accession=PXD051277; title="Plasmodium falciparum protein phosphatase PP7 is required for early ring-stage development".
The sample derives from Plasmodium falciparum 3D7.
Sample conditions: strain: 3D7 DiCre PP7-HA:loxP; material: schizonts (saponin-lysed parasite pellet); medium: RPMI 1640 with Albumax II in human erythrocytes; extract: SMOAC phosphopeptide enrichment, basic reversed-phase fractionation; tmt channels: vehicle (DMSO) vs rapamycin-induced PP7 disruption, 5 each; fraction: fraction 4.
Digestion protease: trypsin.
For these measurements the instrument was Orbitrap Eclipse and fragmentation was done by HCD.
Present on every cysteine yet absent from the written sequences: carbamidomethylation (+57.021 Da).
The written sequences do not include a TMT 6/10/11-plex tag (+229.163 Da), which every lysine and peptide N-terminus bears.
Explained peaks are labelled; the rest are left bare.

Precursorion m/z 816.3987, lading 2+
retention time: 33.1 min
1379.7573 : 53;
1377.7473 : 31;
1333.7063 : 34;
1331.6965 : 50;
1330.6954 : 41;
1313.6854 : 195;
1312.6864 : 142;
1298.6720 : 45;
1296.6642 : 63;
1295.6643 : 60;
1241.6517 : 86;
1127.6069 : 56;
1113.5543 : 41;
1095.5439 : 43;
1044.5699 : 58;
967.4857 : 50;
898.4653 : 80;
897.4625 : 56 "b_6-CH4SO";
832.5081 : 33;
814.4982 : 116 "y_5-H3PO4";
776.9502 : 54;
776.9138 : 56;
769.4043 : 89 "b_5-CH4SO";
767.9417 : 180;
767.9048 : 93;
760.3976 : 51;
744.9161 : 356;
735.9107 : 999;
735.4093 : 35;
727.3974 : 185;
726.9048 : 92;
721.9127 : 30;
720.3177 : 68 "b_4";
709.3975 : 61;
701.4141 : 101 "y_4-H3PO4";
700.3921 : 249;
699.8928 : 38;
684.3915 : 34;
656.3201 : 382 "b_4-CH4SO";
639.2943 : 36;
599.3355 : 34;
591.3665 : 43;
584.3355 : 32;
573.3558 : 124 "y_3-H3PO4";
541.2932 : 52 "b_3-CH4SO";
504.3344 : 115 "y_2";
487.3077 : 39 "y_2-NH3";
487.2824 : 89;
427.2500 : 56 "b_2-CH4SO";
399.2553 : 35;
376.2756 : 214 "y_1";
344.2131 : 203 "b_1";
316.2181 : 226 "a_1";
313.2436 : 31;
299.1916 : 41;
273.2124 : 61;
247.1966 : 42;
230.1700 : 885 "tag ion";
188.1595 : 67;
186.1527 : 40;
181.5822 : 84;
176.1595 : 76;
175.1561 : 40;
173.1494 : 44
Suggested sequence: NM(ox)NDIQS(ph)QK
How sure: near certain
Modifications: oxidation on M2 and phosphorylation on S7
Molecular formula: C58[13C]8H113N16[15N]2O25PS
Calculated mass: 1630.7792 Da
Error: +2.3 ppm
Intensity explained: 38%
Bond coverage: 4 of 8
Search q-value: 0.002
Protein: Oocyst rupture protein 2, putative (PF3D7_1439500, Q8IL74)
Species: Plasmodium falciparum
Observed mass: 1630.783 Da